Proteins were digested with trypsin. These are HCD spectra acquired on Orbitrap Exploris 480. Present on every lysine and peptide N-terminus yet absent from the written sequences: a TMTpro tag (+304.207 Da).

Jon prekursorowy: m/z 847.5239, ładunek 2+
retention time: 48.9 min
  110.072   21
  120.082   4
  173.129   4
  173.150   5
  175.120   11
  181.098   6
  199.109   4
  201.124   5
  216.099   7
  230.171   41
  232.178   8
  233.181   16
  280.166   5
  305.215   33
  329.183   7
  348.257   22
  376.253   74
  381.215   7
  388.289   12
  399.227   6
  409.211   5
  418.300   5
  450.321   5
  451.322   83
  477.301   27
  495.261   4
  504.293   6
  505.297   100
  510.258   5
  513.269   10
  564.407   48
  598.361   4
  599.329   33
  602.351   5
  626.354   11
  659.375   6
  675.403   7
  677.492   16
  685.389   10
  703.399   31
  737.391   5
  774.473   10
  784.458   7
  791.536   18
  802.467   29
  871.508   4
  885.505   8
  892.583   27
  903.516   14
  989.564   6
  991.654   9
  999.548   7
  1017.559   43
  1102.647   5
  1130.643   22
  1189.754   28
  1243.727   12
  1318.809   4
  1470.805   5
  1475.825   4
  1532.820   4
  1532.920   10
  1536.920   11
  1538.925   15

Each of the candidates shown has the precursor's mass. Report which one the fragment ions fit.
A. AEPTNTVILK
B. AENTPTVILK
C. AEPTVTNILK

Answer: C
The counts of b and y ions that match are 13 for A, 10 for B and 17 for C.

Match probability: 0.99
Annotation: [(173.129, "int(TV-CO)"), (181.098, "int(PT-H2O)"), (199.109, "int(PT)"), (201.124, "int(TV)"), (216.099, "int(TN)"), (305.215, "cleaved tag"), (329.183, "int(TNI)"), (348.257, "a1"), (376.253, "b1"), (399.227, "int(PTVT)"), (451.322, "y1"), (477.301, "a2"), (505.297, "b2"), (513.269, "int(PTVTN)"), (564.407, "y2"), (602.351, "b3"), (626.354, "int(PTVTNI)"), (675.403, "a4"), (677.492, "y3"), (685.389, "b4-H2O"), (703.399, "b4"), (774.473, "a5"), (784.458, "b5-H2O"), (791.536, "y4"), (802.467, "b5"), (885.505, "b6-H2O"), (892.583, "y5"), (903.516, "b6"), (989.564, "a7"), (991.654, "y6"), (999.548, "b7-H2O"), (1017.559, "b7"), (1102.647, "a8"), (1130.643, "b8"), (1189.754, "y8"), (1243.727, "b9"), (1318.809, "y9")]